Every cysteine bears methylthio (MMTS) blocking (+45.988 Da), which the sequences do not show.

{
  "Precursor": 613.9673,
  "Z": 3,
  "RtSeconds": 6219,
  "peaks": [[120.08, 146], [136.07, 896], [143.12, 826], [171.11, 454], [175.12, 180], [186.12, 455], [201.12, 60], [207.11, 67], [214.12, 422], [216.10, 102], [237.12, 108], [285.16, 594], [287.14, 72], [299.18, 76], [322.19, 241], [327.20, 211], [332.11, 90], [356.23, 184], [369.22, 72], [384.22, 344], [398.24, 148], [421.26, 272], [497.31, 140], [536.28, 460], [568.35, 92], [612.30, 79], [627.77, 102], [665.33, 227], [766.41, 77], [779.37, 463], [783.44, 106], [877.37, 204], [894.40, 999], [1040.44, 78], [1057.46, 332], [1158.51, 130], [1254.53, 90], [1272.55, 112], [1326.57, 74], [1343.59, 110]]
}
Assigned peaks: 175.12 [y1 +R], 322.19 [y2 +F], 421.26 [y3 +V], 536.28 [y4 +D], 665.33 [y5 +E], 779.37 [y6 +N], 894.40 [y7 +D], 1057.46 [y8 +Y], 1158.51 [y9 +T], 1272.55 [y10 +N], 1343.59 [y11 +A], 285.16 [b3 +AVN], 384.22 [b4 +V], 497.31 [b5 +L], 568.35 [b6 +A], 783.44 [b8 +NT], 877.37 [y7-17], 1040.44 [y8-17], 1254.53 [y10-18], 627.77 [y10-18(2+)], 1326.57 [y11-17], 766.41 [b8-17], 143.12 [a2], 356.23 [a4], 214.12 [internal VN], 216.10 [internal NT], 287.14 [internal ANT], 327.20 [internal NVL], 398.24 [internal NVLA], 120.08 [immonium F], 136.07 [immonium Y]
Assignment: AVNVLANTYDNEDVFR
How sure: firm
Modified residues: none
Calculated mass: 1838.8799 Da
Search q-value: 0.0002

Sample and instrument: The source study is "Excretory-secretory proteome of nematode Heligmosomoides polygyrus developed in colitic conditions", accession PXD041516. The sample is from Heligmosomoides polygyrus bakeri. Peptides were produced with trypsin as the protease. Instrument of acquisition: LTQ Orbitrap Elite.